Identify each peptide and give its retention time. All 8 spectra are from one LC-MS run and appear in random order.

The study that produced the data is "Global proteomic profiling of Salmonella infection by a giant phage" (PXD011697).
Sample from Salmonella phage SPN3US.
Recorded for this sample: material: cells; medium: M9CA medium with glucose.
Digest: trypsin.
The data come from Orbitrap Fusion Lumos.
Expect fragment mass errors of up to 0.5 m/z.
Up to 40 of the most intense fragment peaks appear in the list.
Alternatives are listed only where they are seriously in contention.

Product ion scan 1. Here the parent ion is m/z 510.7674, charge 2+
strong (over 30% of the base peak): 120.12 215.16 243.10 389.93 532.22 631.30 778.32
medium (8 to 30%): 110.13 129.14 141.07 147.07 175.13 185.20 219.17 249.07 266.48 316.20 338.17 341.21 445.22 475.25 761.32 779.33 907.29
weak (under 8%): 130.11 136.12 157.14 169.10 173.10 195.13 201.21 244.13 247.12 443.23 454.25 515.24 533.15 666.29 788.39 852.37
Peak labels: 175.13 -> y1, 338.17 -> y2, 475.25 -> y3, 532.22 -> y4, 266.48 -> y4(2+), 631.30 -> y5, 316.20 -> y5(2+), 778.32 -> y6, 389.93 -> y6(2+), 907.29 -> y7, 454.25 -> y7(2+), 243.10 -> b2, 157.14 -> y1-18, 515.24 -> y4-17, 761.32 -> y6-17, 445.22 -> y7-18(2+), 666.29 -> b6-17, 215.16 -> a2, 110.13 -> immonium H, 120.12 -> immonium F, 136.12 -> immonium Y, 533.15 -> y4 13C, 779.33 -> y6 13C
Suggested sequence: LEFVGHYR (very high)
RT: 44.5 min

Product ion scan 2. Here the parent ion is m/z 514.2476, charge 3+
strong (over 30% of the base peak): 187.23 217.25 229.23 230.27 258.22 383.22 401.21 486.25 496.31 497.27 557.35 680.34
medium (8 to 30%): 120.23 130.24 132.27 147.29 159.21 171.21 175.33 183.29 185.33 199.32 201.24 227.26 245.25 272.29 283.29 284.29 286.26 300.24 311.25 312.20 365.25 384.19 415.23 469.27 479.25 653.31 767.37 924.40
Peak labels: 147.29 -> y1, 680.34 -> y5, 924.40 -> y7, 258.22 -> b2, 486.25 -> b4, 230.27 -> a2, 159.21 -> immonium W
Suggested sequence: AWLDMDEPHWLK (very high)
RT: 77.3 min

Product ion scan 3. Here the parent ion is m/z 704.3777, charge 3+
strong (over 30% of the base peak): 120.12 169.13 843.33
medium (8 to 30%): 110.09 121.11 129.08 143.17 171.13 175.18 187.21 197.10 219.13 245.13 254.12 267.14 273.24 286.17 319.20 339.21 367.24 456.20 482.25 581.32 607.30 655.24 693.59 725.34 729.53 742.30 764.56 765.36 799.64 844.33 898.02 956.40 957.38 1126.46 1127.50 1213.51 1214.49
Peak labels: 319.20 -> y3, 456.20 -> y4, 655.24 -> y6, 742.30 -> y7, 843.33 -> y8, 956.40 -> y9, 1126.46 -> y11, 1213.51 -> y12, 607.30 -> y12(2+), 799.64 -> y16(2+), 171.13 -> b2, 286.17 -> b6(2+), 764.56 -> b16(2+), 129.08 -> y1-18, 245.13 -> y2-17, 725.34 -> y7-17, 110.09 -> immonium H, 120.12 -> immonium F, 844.33 -> y8 13C, 1127.50 -> y11 13C, 1214.49 -> y12 13C
Suggested sequence: GLFPVGLDVSGLITSAQHGDK (very high)
RT: 95.2 min

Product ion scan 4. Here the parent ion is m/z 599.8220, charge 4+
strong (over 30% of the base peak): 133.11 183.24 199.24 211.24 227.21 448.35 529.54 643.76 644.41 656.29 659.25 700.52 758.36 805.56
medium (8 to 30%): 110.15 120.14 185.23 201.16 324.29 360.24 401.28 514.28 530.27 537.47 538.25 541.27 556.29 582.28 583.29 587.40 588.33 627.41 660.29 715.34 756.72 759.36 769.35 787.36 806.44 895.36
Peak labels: 360.24 -> y3, 659.25 -> y6, 758.36 -> y7, 895.36 -> y8, 448.35 -> y8(2+), 587.40 -> y10(2+), 643.76 -> y11(2+), 700.52 -> y12(2+), 756.72 -> y13(2+), 805.56 -> y14(2+), 537.47 -> y14(3+), 227.21 -> b2, 556.29 -> b5, 627.41 -> b6, 787.36 -> b7, 769.35 -> b7-18, 199.24 -> a2, 110.15 -> immonium H, 660.29 -> y6 13C, 759.36 -> y7 13C
Suggested sequence: LLLSEAC[Carbamidomethyl]PLILDYHVALDNAR (very high)
RT: 90.6 min

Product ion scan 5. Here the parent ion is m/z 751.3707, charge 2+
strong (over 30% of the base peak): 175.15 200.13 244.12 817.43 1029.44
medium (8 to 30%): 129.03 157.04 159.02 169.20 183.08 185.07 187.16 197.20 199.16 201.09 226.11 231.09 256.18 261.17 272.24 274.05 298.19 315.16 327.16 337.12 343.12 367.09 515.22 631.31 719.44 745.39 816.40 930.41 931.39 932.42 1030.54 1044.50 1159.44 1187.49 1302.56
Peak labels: 175.15 -> y1, 631.31 -> y5, 817.43 -> y6, 932.42 -> y7, 1029.44 -> y8, 515.22 -> y8(2+), 1187.49 -> y10, 1302.56 -> y11, 200.13 -> b2, 315.16 -> b3, 157.04 -> y1-18, 183.08 -> b2-17, 298.19 -> b3-17, 159.02 -> immonium W, 1030.54 -> y8 13C
Suggested sequence: AQDGTPDWTLIER (very high)
RT: 61.3 min

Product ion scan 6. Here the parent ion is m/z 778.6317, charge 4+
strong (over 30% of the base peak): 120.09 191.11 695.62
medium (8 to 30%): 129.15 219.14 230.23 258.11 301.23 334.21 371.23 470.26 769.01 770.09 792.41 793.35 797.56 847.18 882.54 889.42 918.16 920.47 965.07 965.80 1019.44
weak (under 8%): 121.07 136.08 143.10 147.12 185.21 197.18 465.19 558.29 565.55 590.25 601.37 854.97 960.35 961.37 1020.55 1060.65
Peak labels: 147.12 -> y1, 465.19 -> y5, 792.41 -> y8, 920.47 -> y9, 1019.44 -> y10, 769.01 -> y14(2+), 797.56 -> y15(2+), 847.18 -> y16(2+), 882.54 -> y17(2+), 918.16 -> y18(2+), 1060.65 -> y21(2+), 854.97 -> y25(3+), 219.14 -> b2, 334.21 -> b3, 129.15 -> y1-18, 191.11 -> a2, 695.62 -> y13(2+) or y7, 120.09 -> immonium F, 793.35 -> y8 13C, 1020.55 -> y10 13C
Suggested sequence: FADSEASFHDAVAAVGFPC[Carbamidomethyl]IVKPVMSSSGK (very high)
RT: 89.0 min

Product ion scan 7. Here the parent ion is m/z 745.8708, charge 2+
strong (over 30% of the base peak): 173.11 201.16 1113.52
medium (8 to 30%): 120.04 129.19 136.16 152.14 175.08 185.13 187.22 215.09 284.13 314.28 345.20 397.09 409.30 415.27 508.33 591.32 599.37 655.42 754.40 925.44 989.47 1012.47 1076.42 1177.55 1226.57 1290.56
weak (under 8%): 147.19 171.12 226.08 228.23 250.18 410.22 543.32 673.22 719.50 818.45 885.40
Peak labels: 175.08 -> y1, 409.30 -> y3, 508.33 -> y4, 655.42 -> y5, 989.47 -> y8, 1076.42 -> y9, 1177.55 -> y10, 1290.56 -> y11, 201.16 -> b2, 314.28 -> b3, 415.27 -> b4, 673.22 -> b7, 173.11 -> a2, 120.04 -> immonium F, 136.16 -> immonium Y, 410.22 -> y3 13C
Suggested sequence: TVLTSGNYFVSM[Oxidation]R (very high)
RT: 65.1 min

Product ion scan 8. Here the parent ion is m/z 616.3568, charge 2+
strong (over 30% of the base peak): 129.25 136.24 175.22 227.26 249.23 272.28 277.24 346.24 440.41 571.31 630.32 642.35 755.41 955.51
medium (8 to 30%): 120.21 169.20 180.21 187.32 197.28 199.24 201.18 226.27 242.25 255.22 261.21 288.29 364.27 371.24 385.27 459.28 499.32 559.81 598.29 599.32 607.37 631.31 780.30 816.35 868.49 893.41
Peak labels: 175.22 -> y1, 272.28 -> y2, 385.27 -> y3, 571.31 -> y5, 642.35 -> y6, 755.41 -> y7, 868.49 -> y8, 955.51 -> y9, 277.24 -> b2, 364.27 -> b3, 255.22 -> y2-17, 346.24 -> b3-18, 459.28 -> b4-18, 249.23 -> a2, 607.37 -> precursor-18(2+)
Suggested sequence: YLSLIAGELPR (very high)
RT: 68.9 min